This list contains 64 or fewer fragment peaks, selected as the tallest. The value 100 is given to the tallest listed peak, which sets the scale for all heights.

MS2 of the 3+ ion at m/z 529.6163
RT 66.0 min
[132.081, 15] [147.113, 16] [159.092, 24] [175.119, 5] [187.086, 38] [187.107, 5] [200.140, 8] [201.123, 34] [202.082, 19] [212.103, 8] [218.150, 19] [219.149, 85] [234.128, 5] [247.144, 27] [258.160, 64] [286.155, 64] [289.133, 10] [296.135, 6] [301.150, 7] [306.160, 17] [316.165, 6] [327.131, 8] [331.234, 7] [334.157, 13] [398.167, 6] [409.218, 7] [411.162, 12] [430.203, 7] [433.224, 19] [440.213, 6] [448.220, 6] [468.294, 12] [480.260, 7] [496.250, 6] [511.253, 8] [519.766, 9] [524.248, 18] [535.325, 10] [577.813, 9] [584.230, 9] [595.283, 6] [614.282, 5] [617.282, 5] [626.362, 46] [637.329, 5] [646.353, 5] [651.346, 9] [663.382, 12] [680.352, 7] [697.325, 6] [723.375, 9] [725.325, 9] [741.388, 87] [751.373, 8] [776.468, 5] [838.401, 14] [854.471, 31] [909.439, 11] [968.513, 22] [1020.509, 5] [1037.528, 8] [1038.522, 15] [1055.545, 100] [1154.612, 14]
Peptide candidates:
  VWFVSNIDGTHIAK (prob. 99%)
PTMs: none; Calculated monoisotopic mass: 1585.8253 Da; Observed mass: 1585.827 Da
Fragment annotation:
- 147.113: y1
- 159.092: imm W
- 187.107: int(VS)
- 200.140: y2-H2O
- 201.123: y2-NH3
- 202.082: int(SN)
- 218.150: y2
- 219.149: int(FV-CO)
- 247.144: int(FV)
- 258.160: a2
- 286.155: b2
- 296.135: int(GTH)
- 301.150: int(VSN)
- 306.160: int(WF-CO)
- 331.234: y3
- 334.157: int(WF)
- 409.218: int(GTHI)
- 411.162: int(DGTH)
- 433.224: b3
- 448.220: int(FVSN)
- 468.294: y4
- 519.766: y10-NH3++
- 577.813: y11++
- 626.362: y6
- 651.346: y12++
- 723.375: y7-H2O
- 741.388: y7
- 854.471: y8
- 968.513: y9
- 1037.528: y10-H2O
- 1038.522: y10-NH3
- 1055.545: y10
- 1154.612: y11
Apparently also in the isolation window: DIPNENELQFQIK, charge 3, m/z 529.94; its peaks: b4 440.213, y4 535.325, y5 663.382, y6 776.468

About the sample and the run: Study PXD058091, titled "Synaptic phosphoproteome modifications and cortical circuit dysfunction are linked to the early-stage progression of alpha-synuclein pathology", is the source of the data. The biological source of the sample is Mus musculus. Experimental condition: strain: C57; material: sensorimotor cortex homogenate; treatment: alpha-synuclein preformed fibrils; time: 3 months post-injection; extract: phosphopeptide enrichment (PolyMAC). The peptides come from proteins digested with trypsin. Instrument = Orbitrap Fusion Lumos; fragmentation = HCD.